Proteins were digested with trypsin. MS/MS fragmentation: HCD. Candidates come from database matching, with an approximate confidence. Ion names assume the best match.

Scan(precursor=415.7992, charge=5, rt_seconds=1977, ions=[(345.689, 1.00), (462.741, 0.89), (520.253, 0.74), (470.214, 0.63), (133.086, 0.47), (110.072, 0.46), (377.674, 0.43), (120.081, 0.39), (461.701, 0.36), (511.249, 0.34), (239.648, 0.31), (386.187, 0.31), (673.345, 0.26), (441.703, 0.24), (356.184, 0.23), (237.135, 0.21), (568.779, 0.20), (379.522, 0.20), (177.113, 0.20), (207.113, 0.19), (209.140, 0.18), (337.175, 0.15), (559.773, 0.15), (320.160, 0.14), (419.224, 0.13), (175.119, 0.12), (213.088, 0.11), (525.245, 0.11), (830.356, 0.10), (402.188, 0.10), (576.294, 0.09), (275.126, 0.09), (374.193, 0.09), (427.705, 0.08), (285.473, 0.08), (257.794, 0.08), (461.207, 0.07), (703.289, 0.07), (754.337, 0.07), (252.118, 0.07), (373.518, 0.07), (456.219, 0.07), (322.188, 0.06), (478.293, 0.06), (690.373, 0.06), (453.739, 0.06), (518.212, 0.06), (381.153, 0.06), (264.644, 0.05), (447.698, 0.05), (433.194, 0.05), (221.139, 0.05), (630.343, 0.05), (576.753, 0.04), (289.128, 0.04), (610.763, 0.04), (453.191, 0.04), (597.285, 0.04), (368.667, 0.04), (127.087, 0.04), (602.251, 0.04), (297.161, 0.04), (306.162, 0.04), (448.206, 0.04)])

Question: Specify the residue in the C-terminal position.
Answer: R, arginine.

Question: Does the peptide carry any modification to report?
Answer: No, there is none to report.

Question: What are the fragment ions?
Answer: {"immonium H": 110.072, "immonium F": 120.081, "y1+": 175.119, "a2+": 209.140, "internal PD": 213.088, "b2+": 237.135, "y3++": 239.648, "b6+++": 252.118, "internal HH": 275.126, "y4++": 297.161, "b5++": 320.160, "y2+": 322.188, "y5-NH3++": 337.175, "y5++": 345.689, "b3-H2O+": 356.184, "b6-H2O++": 368.667, "b3+": 374.193, "b6++": 377.674, "y9+++": 379.522, "internal HQD": 381.153, "y6++": 419.224, "b7-NH3++": 433.194, "b7++": 441.703, "b8-H2O++": 461.207, "b8-NH3++": 461.701, "y7++": 462.741, "b8++": 470.214, "y3+": 478.293, "b4+": 511.249, "internal HHQD": 518.212, "y8++": 520.253, "y9-H2O++": 559.773, "y9++": 568.779, "y4-NH3+": 576.294, "y10++": 597.285, "b11-H2O++": 610.763, "y5-NH3+": 673.345, "y5+": 690.373, "b6+": 754.337}

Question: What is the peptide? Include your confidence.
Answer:
* HVHHQDQGPDSFPDRFR: very high

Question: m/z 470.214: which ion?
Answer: Assignment for m/z 470.214: b8++, i.e. the first 8 residues (HVHHQDQG), charge 2+.